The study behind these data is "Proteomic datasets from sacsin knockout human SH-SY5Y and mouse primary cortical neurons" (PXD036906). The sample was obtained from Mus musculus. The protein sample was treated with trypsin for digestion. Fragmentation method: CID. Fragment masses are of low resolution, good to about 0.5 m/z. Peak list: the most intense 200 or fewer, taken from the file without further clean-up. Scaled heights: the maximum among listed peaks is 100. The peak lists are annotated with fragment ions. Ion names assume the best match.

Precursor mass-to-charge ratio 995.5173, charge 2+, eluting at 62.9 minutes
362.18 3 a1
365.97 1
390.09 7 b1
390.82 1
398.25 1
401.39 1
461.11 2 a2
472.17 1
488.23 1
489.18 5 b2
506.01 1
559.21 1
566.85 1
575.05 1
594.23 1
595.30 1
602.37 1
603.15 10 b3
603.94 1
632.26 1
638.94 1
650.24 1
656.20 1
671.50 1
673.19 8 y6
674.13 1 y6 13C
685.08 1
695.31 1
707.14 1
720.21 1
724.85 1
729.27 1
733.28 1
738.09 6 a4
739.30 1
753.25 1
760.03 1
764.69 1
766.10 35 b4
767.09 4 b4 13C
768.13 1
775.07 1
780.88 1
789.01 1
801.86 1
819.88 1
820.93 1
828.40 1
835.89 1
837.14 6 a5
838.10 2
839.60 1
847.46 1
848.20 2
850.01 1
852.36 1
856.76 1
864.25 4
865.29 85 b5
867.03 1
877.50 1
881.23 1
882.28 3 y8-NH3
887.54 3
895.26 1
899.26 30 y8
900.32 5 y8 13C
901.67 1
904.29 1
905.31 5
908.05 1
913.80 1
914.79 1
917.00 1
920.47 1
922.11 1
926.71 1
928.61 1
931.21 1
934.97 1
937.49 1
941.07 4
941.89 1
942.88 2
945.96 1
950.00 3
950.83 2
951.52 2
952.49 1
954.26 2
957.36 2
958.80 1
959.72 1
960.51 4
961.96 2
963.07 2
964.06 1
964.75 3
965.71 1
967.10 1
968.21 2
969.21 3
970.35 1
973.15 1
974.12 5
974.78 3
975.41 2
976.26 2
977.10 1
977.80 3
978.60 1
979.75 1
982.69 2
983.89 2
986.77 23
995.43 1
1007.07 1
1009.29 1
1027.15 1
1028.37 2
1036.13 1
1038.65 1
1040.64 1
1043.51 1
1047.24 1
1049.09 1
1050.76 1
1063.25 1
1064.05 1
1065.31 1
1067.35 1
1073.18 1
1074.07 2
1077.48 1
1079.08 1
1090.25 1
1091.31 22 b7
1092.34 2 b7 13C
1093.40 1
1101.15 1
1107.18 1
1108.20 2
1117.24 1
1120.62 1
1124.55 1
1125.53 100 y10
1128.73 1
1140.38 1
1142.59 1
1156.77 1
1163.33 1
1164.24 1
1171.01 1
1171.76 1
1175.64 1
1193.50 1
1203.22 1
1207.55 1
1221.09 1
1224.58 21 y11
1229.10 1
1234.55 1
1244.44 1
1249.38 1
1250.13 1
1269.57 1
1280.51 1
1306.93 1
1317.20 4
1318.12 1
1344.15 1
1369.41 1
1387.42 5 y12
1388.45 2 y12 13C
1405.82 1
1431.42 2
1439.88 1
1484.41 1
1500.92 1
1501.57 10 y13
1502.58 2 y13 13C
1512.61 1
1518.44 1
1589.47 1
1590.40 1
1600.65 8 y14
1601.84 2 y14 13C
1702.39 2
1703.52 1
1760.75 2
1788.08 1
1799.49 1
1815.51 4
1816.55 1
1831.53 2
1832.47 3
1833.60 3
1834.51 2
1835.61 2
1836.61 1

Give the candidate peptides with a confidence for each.
* (+229.16)-C(+57.02)VNYVPEPENSALLR (confidence 99%)

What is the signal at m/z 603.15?
The peak at m/z 603.15 belongs to b3, i.e. the first 3 residues (CVN), charge 1+.

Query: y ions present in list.
y6, y8, y10, y11, y12, y13 and y14.